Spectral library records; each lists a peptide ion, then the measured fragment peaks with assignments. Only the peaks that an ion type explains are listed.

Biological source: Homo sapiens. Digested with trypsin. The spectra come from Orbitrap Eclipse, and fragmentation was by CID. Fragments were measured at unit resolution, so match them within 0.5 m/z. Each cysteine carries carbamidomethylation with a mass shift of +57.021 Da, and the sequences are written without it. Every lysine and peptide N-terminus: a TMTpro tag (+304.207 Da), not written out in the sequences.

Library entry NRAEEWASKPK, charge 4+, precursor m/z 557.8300
388.29 <63.9> (b4²⁺)
451.37 <20.7> (y1)
452.82 <83.4> (b5²⁺)
534.48 <45.1> (y4²⁺)
546.05 <73.8> (b6²⁺)
569.76 <50.5> (y5²⁺)
662.96 <83.1> (y6²⁺)
727.52 <52.0> (y7²⁺)
758.33 <100.0> (b4-NH3)
841.08 <36.2> (b9²⁺)
887.53 <20.5> (b5-NH3)
Match confidence: secure, 99%

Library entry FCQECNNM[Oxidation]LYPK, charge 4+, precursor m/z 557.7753
274.86 <21.8> (y2²⁺)
435.37 <18.3> (b4²⁺)
451.41 <10.8> (y1)
452.45 <11.6> (b1)
548.55 <100.0> (y2)
549.38 <25.0> (y2 iso1)
612.30 <8.1> (b2)
702.83 <37.1> (b8²⁺)
759.59 <39.5> (b9²⁺)
841.08 <20.2> (b10²⁺)
Match confidence: secure, 99%

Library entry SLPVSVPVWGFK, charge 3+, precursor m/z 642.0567
421.25 <14.8> (y4²⁺)
435.27 <30.8> (b6-H2O²⁺)
444.32 <8.3> (b6²⁺)
451.39 <34.1> (y1)
452.40 <1.3> (y1 iso1)
505.43 <4.9> (b2)
519.41 <95.0> (y6²⁺)
542.51 <14.9> (b8²⁺)
569.03 <4.7> (y7²⁺)
598.50 <38.9> (y2)
599.47 <2.4> (y2 iso1)
612.42 <2.1> (y8²⁺)
655.54 <53.5> (y3)
656.50 <3.7> (y3 iso1)
663.98 <23.2> (b10²⁺)
737.56 <15.3> (b11²⁺)
770.59 <8.5> (b5-H2O)
771.76 <1.1> (b5-H2O iso1)
788.65 <5.8> (b5)
841.65 <15.4> (y4)
842.69 <1.5> (y4 iso1)
869.73 <9.8> (b6-H2O)
887.76 <100.0> (b6)
888.66 <7.2> (b6 iso1)
1037.80 <17.8> (y6)
1038.74 <1.8> (y6 iso1)
1083.89 <16.3> (b8)
1084.85 <2.7> (b8 iso1)
Match confidence: secure, 99%